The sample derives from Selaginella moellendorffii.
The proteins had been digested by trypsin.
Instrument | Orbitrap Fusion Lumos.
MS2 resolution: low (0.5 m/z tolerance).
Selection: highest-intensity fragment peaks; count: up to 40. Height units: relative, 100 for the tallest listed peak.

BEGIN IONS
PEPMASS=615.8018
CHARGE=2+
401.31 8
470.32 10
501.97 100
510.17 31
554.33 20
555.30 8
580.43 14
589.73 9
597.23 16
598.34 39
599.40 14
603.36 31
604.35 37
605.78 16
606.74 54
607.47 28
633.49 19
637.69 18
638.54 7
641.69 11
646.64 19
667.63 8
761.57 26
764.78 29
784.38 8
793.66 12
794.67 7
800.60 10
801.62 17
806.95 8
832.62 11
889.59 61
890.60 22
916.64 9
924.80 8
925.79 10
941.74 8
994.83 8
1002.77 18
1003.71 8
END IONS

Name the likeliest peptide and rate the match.
DILGAQDEVDR
Posterior probability: 0.99
Other possibilities: none

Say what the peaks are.
b5 = 470.32 | y9^2 = 501.97 | b6-H2O = 580.43 | b6 = 598.34 | b6 M+1 = 599.40 | precursor-H2O^2 = 606.74 | y5 = 633.49 | y6 = 761.57 | y7 = 832.62 | y8 = 889.59 | y8 M+1 = 890.60 | b9 = 941.74 | y9 = 1002.77 | y9 M+1 = 1003.71